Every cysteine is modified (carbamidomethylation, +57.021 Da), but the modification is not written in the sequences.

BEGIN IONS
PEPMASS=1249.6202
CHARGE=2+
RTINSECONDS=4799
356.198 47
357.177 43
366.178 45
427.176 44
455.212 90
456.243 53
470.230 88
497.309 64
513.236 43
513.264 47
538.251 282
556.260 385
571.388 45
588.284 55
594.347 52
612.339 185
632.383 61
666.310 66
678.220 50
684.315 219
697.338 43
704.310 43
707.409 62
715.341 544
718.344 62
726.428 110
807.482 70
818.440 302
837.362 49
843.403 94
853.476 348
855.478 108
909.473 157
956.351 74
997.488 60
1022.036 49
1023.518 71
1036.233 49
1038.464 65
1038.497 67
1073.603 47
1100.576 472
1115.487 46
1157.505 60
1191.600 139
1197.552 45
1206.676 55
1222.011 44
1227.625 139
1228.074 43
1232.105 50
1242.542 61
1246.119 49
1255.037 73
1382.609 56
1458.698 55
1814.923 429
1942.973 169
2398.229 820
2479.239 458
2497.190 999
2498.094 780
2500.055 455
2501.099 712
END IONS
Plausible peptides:
* [Gln->pyro-Glu]-QTELTQPGSMTLQPGQPLTLSCK 0.90
Theoretical neutral mass: 2497.2193 Da | Error: +2.6 ppm | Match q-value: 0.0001 | From protein: Ig-like domain-containing protein (A0A674EHM2) | Residues: 1-23 | Residues the ladder does not order: Q1-L4, P7-T11, L12-Q13, P14-Q16, P17-K23
Interpreted peaks: 1100.576 (y10); 1814.923 (y17); 556.260 (b5); 818.440 (y7); 538.251 (b5-H2O); 684.315 (b6); 1942.973 (y18); 455.212 (b4); 666.310 (b6-H2O); 1038.464 (b10-H2O); 1157.505 (b11)

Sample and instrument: Digestion protease: trypsin. Instrument for these spectra: timsTOF Pro.